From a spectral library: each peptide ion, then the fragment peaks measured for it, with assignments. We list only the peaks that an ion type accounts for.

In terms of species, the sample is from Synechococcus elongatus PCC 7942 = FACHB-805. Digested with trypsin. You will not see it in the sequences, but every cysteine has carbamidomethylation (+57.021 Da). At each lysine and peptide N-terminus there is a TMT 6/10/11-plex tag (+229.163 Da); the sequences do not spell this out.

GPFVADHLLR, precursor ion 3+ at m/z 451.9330
110.072;0.57 = immonium H
120.081;0.12 = immonium F
158.093;0.06 = y1-NH3
175.119;0.40 = y1
223.156;0.09 = int(HL-CO)
230.170;0.40 = cleaved tag
251.150;0.12 = int(HL)
253.093;0.14 = int(DH)
269.677;0.19 = y4(2+)
271.177;0.05 = y2-NH3
287.192;0.59 = b1
288.204;0.18 = y2
324.130;0.15 = int(ADH)
327.190;0.05 = y5(2+)
366.177;0.09 = int(DHL)
384.244;0.11 = b2
401.287;0.32 = y3
437.215;0.07 = int(ADHL)
503.318;0.60 = a3
521.320;0.05 = y4-NH3
531.313;1.00 = b3
538.346;0.54 = y4
602.386;0.18 = a4
630.381;0.26 = b4
653.373;0.20 = y5
701.418;0.06 = b5
724.410;0.28 = y6
816.445;0.21 = b6
823.480;0.05 = y7
Posterior probability: 99%

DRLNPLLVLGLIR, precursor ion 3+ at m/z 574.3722
112.087;0.15 = immonium R-NH3
158.093;0.21 = y1-NH3
175.119;1.00 = y1
230.171;0.42 = cleaved tag
251.153;0.29 = b2(2+)
271.177;0.29 = y2-NH3
284.197;0.14 = int(LGL)
356.203;0.17 = b4-NH3(2+)
364.717;0.35 = b4(2+)
404.730;0.15 = b5-NH3(2+)
413.243;0.44 = b5(2+)
458.309;0.44 = y4
469.785;0.65 = b6(2+)
484.272;0.19 = b2-NH3
526.328;0.78 = b7(2+)
571.393;0.63 = y5
597.356;0.26 = b3-NH3
632.403;0.18 = b9(2+)
660.914;0.60 = b10(2+)
670.461;0.71 = y6
711.399;0.86 = b4-NH3
728.425;0.16 = b4
783.545;0.86 = y7
896.630;0.15 = y8
993.683;0.34 = y9
1051.646;0.16 = b7
Posterior probability: 99%

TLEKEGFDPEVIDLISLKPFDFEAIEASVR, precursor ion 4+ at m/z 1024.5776
120.081;0.06 = immonium F
175.119;0.13 = y1
227.103;0.06 = int(PE)
230.171;0.36 = cleaved tag
326.171;0.05 = int(PEV)
331.218;0.05 = b1
432.257;0.09 = y4
530.327;0.06 = b5(2+)
544.330;0.05 = int(KEG)
554.283;0.05 = int(PEVID)
558.382;0.04 = int(SLK)
632.371;0.05 = b7(2+)
689.885;1.00 = b8(2+)
745.421;0.05 = y7
802.933;0.18 = b10(2+)
852.467;0.09 = b11(2+)
869.473;0.04 = y13(2+)
905.865;0.05 = b18(3+)
966.522;0.21 = b13(2+)
969.531;0.07 = y15(2+)
1021.532;0.16 = y9
1082.615;0.07 = y17(2+)
1140.129;0.04 = y18(2+)
1196.669;0.04 = y19(2+)
1359.254;0.16 = y22(2+)
1378.765;0.08 = b8
1380.681;0.37 = y12
1737.938;0.04 = y13
1938.061;0.05 = y15
Posterior probability: 90%

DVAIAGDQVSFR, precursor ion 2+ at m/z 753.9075
112.087;0.10 = immonium R-NH3
120.081;0.47 = immonium F
158.093;0.18 = y1-NH3
175.119;0.57 = y1
230.170;1.00 = cleaved tag
345.197;0.48 = b1
416.271;0.12 = a2
444.266;0.17 = b2
515.303;0.35 = b3
628.388;0.21 = b4
636.346;0.27 = y5
699.424;0.12 = b5
871.473;0.18 = b7
1063.552;0.10 = y10
1064.558;0.13 = y10+i
Posterior probability: 99%

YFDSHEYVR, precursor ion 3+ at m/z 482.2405
110.072;0.99 = immonium H
112.087;0.09 = immonium R-NH3
120.081;0.16 = immonium F
136.076;0.13 = immonium Y
158.093;0.20 = y1-NH3
175.119;0.77 = y1
225.098;0.11 = int(SH)
230.170;1.00 = cleaved tag
352.180;0.16 = y5(2+)
393.233;0.22 = b1
395.697;0.08 = y6(2+)
437.251;0.29 = y3
540.303;0.12 = b2
548.282;0.09 = y4-H2O
566.293;0.60 = y4
655.329;0.63 = b3
724.352;0.08 = b4-H2O
742.361;0.22 = b4
Posterior probability: 99%